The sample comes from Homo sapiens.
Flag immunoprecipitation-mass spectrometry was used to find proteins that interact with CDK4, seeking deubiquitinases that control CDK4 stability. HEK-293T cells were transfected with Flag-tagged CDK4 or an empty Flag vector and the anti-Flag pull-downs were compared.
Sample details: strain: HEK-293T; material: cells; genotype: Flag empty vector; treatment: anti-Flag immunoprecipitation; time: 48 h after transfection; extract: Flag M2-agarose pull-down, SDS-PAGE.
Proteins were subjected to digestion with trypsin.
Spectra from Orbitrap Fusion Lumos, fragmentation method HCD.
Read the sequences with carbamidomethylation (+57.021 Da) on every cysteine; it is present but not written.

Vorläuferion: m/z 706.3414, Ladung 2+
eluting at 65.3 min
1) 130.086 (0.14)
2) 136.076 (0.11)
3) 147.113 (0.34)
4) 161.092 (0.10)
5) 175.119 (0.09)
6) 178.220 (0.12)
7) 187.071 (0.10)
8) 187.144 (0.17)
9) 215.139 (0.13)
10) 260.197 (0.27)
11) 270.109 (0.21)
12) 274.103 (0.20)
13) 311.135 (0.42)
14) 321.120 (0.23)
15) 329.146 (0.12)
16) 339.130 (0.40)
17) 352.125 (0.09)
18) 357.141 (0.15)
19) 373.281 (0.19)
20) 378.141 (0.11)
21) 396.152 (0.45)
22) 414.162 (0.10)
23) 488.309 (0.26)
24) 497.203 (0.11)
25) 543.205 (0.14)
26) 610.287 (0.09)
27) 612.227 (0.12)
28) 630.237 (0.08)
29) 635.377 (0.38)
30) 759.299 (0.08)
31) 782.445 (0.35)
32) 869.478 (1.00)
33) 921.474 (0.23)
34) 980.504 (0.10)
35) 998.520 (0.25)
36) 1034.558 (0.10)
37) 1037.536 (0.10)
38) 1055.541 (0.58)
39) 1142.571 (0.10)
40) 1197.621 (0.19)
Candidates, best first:
1. [Gln->pyro-Glu]-QGTSGESFFDLLK: 99%
Modifications: cyclisation to pyroglutamate on the N-terminus
Calculated mass: 1410.6667 Da
Error: +1.1 ppm
Precursor neutral mass: 1410.668 Da
Order taken from the database: Q1-T3
Ion assignments: y1-NH3 at 130.086, y1 at 147.113, int. GE at 187.071, y2 at 260.197, b3 at 270.109, int. SGE at 274.103, a4 at 329.146, b4-H2O at 339.130, b4 at 357.141, y3 at 373.281, b5-H2O at 396.152, b5 at 414.162, y4 at 488.309, int. SFFD at 497.203, b6 at 543.205, b7-H2O at 612.227, b7 at 630.237, y5 at 635.377, b8-H2O at 759.299, y6 at 782.445, y7 at 869.478, y8-H2O at 980.504, y8 at 998.520, y9-H2O at 1037.536, y9 at 1055.541, y10 at 1142.571